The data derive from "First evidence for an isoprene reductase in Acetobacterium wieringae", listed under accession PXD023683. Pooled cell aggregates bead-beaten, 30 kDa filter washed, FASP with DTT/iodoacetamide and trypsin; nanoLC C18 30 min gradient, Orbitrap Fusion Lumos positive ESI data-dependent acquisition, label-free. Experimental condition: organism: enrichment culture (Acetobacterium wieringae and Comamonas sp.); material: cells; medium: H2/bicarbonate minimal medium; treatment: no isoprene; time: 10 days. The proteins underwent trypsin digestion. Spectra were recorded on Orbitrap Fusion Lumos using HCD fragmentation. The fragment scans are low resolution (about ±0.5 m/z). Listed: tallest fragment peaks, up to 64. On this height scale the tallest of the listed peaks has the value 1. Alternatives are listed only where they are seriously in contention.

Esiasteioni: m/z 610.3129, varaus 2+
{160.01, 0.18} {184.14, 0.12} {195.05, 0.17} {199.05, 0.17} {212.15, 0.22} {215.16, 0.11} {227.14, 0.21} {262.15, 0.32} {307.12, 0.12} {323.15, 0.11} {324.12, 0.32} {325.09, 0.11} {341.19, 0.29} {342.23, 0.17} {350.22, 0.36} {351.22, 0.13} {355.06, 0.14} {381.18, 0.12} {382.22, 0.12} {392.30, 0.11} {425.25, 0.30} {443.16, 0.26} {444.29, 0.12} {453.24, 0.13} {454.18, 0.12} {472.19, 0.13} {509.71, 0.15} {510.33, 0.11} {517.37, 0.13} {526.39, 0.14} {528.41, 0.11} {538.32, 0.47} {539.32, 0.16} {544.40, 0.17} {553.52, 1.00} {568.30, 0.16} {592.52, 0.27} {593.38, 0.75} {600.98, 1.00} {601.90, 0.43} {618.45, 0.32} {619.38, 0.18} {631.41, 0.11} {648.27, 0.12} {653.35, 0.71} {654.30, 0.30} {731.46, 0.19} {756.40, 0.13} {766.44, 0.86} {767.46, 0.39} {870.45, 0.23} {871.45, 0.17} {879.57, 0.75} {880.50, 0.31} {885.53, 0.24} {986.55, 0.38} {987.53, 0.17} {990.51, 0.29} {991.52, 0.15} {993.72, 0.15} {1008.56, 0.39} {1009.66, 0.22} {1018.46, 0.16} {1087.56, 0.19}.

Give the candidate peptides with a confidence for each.
NPEILDLYDK (99%)

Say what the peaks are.
184.14 → a2
195.05 → b2-NH3
212.15 → b2
262.15 → y2
323.15 → b3-H2O
324.12 → b3-NH3
341.19 → b3
425.25 → y3
538.32 → y4
539.32 → y4 iso1
553.52 → y9++
653.35 → y5
654.30 → y5 iso1
766.44 → y6
767.46 → y6 iso1
879.57 → y7
880.50 → y7 iso1
990.51 → y8-H2O
1008.56 → y8
1009.66 → y8 iso1
1087.56 → y9-H2O

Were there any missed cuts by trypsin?
Zero missed sites.